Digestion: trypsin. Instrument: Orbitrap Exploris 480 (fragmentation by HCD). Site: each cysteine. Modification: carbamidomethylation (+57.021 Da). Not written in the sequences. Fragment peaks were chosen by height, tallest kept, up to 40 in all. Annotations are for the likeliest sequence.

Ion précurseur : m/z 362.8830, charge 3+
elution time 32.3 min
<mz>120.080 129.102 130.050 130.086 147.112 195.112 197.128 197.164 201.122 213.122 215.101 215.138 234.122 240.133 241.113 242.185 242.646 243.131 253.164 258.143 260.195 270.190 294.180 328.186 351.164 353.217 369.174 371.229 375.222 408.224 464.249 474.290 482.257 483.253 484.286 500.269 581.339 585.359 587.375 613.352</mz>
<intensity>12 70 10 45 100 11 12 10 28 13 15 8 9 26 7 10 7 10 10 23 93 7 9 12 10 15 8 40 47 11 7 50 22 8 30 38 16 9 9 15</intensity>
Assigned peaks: 147.112 (y1) | 260.195 (y2) | 375.222 (y3) | 474.290 (y4) | 587.375 (y5) | 258.143 (b2) | 371.229 (b3) | 500.269 (b4) | 613.352 (b5) | 129.102 (y1-H2O) | 130.086 (y1-NH3) | 242.185 (y2-H2O) | 240.133 (b2-H2O) | 353.217 (b3-H2O) | 482.257 (b4-H2O) | 585.359 (a5) | 215.101 (internal VD) | 215.138 (internal EI-CO) | 243.131 (internal EI) | 328.186 (internal IVD)
Top hit: KEIEIVDIK
Match confidence: 0.99
Lower-ranked matches: none
Mods: none | Elemental formula: C49H87N11O16 | Calculated mass: 1085.6332 Da | Precursor error: -5.6 ppm | Share of listed intensity explained: 74% | Bonds covered: 7 of 8 | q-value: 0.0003 | Residues the ladder does not order: K1-E2